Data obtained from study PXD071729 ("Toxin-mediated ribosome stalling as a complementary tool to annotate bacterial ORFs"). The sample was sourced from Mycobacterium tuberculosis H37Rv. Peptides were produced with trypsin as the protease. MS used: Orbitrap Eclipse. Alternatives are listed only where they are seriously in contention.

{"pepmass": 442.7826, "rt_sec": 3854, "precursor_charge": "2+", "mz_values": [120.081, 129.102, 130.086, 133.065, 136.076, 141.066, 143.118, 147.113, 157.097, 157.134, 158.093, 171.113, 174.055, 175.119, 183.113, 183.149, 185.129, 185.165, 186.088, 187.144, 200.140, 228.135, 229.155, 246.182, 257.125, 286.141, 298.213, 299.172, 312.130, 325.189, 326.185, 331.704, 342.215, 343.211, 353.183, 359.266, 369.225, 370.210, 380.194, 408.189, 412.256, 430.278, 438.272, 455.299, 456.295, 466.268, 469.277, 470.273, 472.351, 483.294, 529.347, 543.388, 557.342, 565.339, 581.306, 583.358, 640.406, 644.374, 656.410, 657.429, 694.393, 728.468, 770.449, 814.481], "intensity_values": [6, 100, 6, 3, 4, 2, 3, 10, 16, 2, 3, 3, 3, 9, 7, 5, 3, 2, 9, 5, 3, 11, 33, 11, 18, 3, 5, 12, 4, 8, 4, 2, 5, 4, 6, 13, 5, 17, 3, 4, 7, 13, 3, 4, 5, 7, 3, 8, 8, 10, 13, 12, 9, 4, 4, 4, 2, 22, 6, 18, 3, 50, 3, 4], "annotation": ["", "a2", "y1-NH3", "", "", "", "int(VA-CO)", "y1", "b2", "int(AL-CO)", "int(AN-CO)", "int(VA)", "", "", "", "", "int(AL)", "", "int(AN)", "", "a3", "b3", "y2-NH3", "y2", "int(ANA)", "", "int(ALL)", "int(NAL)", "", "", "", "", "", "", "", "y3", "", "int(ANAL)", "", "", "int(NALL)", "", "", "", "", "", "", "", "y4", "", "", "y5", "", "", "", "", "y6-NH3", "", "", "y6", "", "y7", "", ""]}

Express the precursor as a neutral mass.
883.551 Da, obtained as 2 × (m/z − 1.00728).

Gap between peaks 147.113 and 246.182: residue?
It works out to 99.069, which fits valine (V) (residue mass 99.068).

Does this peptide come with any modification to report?
None to report.

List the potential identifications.
1. GVANALLVK: 99%
Another precursor seems to contribute: LNVTLPAR (2+), giving y1 175.119, y3 343.211, y4 456.295, y5 557.342, y6 656.410, y7 770.449